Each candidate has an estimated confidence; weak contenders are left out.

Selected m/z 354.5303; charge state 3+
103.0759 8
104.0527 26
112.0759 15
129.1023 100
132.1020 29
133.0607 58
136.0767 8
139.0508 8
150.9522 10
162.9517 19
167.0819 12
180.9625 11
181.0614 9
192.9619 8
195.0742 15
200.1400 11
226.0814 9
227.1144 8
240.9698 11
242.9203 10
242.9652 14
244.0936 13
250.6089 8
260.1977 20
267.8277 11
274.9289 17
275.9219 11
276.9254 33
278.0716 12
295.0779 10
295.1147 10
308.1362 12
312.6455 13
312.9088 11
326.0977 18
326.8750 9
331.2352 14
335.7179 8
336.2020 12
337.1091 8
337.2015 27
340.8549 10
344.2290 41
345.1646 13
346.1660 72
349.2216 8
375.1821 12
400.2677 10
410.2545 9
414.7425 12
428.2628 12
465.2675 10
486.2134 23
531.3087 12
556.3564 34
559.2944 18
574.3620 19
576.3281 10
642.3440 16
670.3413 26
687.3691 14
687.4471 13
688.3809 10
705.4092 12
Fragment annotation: y1 132.1020, y2 260.1977, y3 331.2352, y6 687.4471, y6++ 344.2290, b2 244.0936, y6-NH3++ 335.7179, y8-NH3++ 465.2675, b2-H2O 226.0814, immonium M 104.0527
Peptide matches:
  DQMSRLAKL: secure
PTMs: none
Share of listed intensity explained: 17%
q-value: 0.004
Source protein: Phosphatidylinositol 3-kinase catalytic subunit type 3 (PIK3C3, Q8NEB9)
Protein positions: 170-178

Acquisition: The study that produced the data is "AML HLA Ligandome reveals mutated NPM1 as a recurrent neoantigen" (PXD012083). The sample was prepared from Homo sapiens. The sample: material: peripheral blood mononuclear cells; clinical group: acute myeloid leukemia; extract: HLA-bound peptides (immunoprecipitation). The peptides under study were measured in the absence of a protease digestion step. Fragmentation: HCD.